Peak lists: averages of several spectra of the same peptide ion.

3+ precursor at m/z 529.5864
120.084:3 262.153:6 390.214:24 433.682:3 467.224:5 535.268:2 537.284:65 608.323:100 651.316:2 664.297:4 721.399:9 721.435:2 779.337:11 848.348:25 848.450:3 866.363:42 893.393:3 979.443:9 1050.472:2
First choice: SGKFDEDSLAFQSR
Chance of being right: 99%
Other possibilities: n/a
Modified residues: none
Cleavages seen: 8 of 13
Order taken from the database: S1-D5, S13-R14
Peak labels: 120.084 F immonium | 262.153 y2 | 390.214 y3 | 433.682 b8²⁺ | 535.268 b5 | 537.284 y4 | 608.323 y5 | 664.297 b6 | 721.399 y6 | 779.337 b7 | 848.348 b8-H2O | 866.363 b8 | 979.443 b9 | 1050.472 b10

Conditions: Biological source: Zea mays. How were the ions fragmented? By CID.